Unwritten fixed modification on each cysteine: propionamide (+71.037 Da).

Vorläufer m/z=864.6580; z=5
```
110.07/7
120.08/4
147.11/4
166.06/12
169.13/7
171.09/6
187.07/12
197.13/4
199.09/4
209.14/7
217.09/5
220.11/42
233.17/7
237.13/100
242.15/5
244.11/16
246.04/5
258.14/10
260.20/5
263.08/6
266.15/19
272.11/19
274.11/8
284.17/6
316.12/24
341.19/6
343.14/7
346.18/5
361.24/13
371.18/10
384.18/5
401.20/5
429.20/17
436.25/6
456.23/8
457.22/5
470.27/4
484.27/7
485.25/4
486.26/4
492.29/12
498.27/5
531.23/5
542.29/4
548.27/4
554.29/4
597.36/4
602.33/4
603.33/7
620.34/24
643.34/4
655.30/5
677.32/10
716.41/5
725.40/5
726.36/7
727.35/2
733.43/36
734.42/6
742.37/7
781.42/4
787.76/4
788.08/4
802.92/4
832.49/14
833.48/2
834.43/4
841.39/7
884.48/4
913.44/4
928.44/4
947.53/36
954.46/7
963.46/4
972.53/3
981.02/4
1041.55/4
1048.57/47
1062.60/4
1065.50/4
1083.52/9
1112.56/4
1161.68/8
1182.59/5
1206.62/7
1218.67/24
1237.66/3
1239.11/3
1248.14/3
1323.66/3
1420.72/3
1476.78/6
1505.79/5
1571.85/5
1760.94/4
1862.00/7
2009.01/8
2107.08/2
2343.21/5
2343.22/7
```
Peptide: VHPVSTLVQGMHGVKDEVFLSVPCVLGNSGLTDVIQMTLK
Posterior probability: 90%
Modifications: only the fixed ones
Chemical formula: C191H316N50O57S3
Monoisotopic mass: 4318.2528 Da
Precursor mass error: +0.2 ppm
Intensity explained: 45%
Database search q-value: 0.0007
Protein's organism: Dicentrarchus labrax
Neutral mass: 4318.254 Da
Residues whose order the peaks leave open: V1-H2, P3-L7, Q9-L26, G27-S29, G30-L31
Fragment matches: 237.13 b2 | 1048.57 y9 | 947.53 y8 | 733.43 y6 | 1218.67 y11 | 620.34 y5 | 832.49 y7 | 361.24 y3 | 492.29 y4 | 258.14 internal SGL | 209.14 a2 | 110.07 imm H | 603.33 b6-H2O | 2343.22 b22-NH3 | 169.13 internal PV-CO | 734.42 b7 | 1476.78 y14 | 260.20 y2 | 716.41 b7-H2O | 1571.85 y15-H2O | 120.08 imm F | 147.11 y1 | 197.13 internal PV | 597.36 internal PVSTLV | 602.33 y5-H2O | 834.43 b16-H2O(2+) | 833.48 b8

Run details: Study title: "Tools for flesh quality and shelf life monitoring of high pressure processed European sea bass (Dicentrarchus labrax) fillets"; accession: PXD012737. The origin of the sample is Dicentrarchus labrax. Sample details: run type: pooled QC. The proteins underwent trypsin digestion. MS/MS acquired on TripleTOF 5600.